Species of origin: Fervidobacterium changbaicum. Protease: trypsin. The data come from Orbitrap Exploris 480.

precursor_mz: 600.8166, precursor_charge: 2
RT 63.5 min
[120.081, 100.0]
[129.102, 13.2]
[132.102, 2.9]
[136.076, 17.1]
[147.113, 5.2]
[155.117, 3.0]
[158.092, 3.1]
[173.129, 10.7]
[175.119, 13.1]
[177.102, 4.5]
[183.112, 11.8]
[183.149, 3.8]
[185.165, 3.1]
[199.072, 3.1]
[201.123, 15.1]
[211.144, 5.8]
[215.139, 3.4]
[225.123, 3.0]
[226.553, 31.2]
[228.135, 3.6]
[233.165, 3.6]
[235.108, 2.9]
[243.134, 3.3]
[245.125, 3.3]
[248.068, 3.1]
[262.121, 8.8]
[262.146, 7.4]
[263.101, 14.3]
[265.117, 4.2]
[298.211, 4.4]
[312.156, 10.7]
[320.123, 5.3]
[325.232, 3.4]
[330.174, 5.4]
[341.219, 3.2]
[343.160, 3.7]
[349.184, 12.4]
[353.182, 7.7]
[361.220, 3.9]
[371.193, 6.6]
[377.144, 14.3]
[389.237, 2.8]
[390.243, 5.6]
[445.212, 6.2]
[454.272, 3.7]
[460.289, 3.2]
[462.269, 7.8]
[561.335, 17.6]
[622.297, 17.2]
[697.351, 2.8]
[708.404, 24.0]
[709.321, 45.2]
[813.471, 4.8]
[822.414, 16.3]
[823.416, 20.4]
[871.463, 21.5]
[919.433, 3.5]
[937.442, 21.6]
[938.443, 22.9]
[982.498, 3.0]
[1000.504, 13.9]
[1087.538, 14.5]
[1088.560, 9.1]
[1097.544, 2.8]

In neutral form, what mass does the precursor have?
Result 1199.619 Da; calc: (m/z − 1.00728) × 2.

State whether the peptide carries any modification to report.
No, none.

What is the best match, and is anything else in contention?
LSEYFTVVSR [99%]

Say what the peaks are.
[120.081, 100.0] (F immonium)
[129.102, 13.2] (?)
[132.102, 2.9] (?)
[136.076, 17.1] (Y immonium)
[147.113, 5.2] (?)
[155.117, 3.0] (?)
[158.092, 3.1] (y1-NH3)
[173.129, 10.7] (a2)
[175.119, 13.1] (y1)
[177.102, 4.5] (?)
[183.112, 11.8] (b2-H2O)
[183.149, 3.8] (?)
[185.165, 3.1] (?)
[199.072, 3.1] (?)
[201.123, 15.1] (b2)
[211.144, 5.8] (?)
[215.139, 3.4] (?)
[225.123, 3.0] (?)
[226.553, 31.2] (?)
[228.135, 3.6] (?)
[233.165, 3.6] (?)
[235.108, 2.9] (?)
[243.134, 3.3] (?)
[245.125, 3.3] (y2-NH3)
[248.068, 3.1] (?)
[262.121, 8.8] (?)
[262.146, 7.4] (?)
[263.101, 14.3] (?)
[265.117, 4.2] (?)
[298.211, 4.4] (?)
[312.156, 10.7] (b3-H2O)
[320.123, 5.3] (?)
[325.232, 3.4] (?)
[330.174, 5.4] (?)
[341.219, 3.2] (?)
[343.160, 3.7] (?)
[349.184, 12.4] (?)
[353.182, 7.7] (?)
[361.220, 3.9] (y3)
[371.193, 6.6] (?)
[377.144, 14.3] (?)
[389.237, 2.8] (?)
[390.243, 5.6] (?)
[445.212, 6.2] (?)
[454.272, 3.7] (?)
[460.289, 3.2] (y4)
[462.269, 7.8] (?)
[561.335, 17.6] (y5)
[622.297, 17.2] (?)
[697.351, 2.8] (?)
[708.404, 24.0] (y6)
[709.321, 45.2] (?)
[813.471, 4.8] (?)
[822.414, 16.3] (b7-H2O)
[823.416, 20.4] (?)
[871.463, 21.5] (y7)
[919.433, 3.5] (?)
[937.442, 21.6] (?)
[938.443, 22.9] (?)
[982.498, 3.0] (y8-H2O)
[1000.504, 13.9] (y8)
[1087.538, 14.5] (y9)
[1088.560, 9.1] (?)
[1097.544, 2.8] (?)

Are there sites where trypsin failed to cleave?
Missed cleavages: none.